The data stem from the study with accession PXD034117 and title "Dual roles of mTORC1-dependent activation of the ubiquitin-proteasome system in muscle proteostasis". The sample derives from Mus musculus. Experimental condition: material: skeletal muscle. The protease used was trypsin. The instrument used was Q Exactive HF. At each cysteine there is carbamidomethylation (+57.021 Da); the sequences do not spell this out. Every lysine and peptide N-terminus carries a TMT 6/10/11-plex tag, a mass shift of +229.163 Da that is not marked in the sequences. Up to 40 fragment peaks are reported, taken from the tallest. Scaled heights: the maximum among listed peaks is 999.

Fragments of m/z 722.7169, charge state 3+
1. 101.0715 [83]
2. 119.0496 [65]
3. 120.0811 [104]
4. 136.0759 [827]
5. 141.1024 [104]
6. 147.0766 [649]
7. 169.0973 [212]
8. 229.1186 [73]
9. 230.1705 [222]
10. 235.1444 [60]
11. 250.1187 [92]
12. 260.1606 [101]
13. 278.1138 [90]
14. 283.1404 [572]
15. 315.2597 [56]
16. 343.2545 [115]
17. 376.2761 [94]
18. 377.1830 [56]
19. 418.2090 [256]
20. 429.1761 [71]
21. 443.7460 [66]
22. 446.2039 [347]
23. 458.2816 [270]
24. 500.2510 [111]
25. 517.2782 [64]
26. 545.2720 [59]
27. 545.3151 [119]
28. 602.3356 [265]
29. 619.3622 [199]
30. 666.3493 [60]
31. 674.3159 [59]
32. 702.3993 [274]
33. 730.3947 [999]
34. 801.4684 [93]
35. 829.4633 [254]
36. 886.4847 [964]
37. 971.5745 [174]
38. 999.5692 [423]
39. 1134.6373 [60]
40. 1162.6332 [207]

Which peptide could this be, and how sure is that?
LDSGQVGLYPANYVEAIQ, 0.99

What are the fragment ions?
{"b5": 730.3947, "b7": 886.4847, "immonium Y": 136.0759, "y1": 147.0766, "int. PAN": 283.1404, "b8": 999.5692, "int. YPAN": 446.2039, "a5": 702.3993, "b2": 458.2816, "b4": 602.3356, "b6": 829.4633, "whole tag": 230.1705, "int. PA": 169.0973, "b9": 1162.6332, "a8": 971.5745, "b3": 545.3151, "b1": 343.2545, "int. PA-CO": 141.1024, "y2": 260.1606, "a6": 801.4684, "int. NY-CO": 250.1187, "int. NY": 278.1138, "immonium Q": 101.0715, "int. VE": 229.1186, "a9": 1134.6373, "int. PANYV": 545.2720, "int. PANYVE": 674.3159, "int. NYV": 377.1830, "a1": 315.2597}

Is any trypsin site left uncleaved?
Zero.

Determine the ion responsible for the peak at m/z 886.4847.
The signal at m/z 886.4847 corresponds to b7, namely the first 7 residues (LDSGQVG), charge 1+.